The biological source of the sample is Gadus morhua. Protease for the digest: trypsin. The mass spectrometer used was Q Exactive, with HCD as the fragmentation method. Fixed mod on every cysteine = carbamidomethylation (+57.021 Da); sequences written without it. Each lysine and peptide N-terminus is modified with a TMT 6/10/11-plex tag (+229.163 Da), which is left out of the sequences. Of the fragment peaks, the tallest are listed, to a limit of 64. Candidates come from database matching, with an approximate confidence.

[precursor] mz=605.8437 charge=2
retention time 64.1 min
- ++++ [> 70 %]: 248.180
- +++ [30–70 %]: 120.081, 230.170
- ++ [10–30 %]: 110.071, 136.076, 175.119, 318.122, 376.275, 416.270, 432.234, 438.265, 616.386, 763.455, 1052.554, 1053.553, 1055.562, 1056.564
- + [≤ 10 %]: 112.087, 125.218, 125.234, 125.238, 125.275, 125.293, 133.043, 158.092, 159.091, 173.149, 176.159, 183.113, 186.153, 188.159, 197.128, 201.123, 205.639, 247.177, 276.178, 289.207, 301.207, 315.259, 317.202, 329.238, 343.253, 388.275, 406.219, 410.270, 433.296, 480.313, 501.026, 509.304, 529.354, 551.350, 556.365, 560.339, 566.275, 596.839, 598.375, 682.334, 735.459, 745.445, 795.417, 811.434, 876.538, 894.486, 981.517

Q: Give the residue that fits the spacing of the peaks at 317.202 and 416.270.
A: Spacing 99.068 -> valine (V), residue mass 99.068.

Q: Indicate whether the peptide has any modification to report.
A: No, nothing to report.

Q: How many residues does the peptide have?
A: 8 residues long.

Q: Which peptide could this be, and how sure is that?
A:
1. SVISFICR | 0.99

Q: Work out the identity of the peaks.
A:
- 175.12: y1
- 682.33: y5
- 795.42: y6
- 894.49: y7
- 317.20: b1
- 416.27: b2
- 529.35: b3
- 616.39: b4
- 763.46: b5
- 876.54: b6
- 158.09: y1-17
- 318.12: y2-17
- 598.38: b4-18
- 745.45: b5-18
- 289.21: a1
- 388.28: a2
- 735.46: a5
- 596.84: parent-18^2+
- 112.09: imm. R-17
- 120.08: imm. F
- 133.04: imm. C(cam)
- 230.17: whole tag

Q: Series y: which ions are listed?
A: y1, y5, y6 and y7.

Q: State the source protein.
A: Insulin-like growth factor 2 receptor (igf2r, A0A8C5CJQ4), residues 1607 to 1614.

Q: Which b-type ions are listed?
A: b1, b2, b3, b4, b5 and b6.

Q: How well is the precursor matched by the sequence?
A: Against the calculated m/z of 605.8444, the error is -1.2 ppm.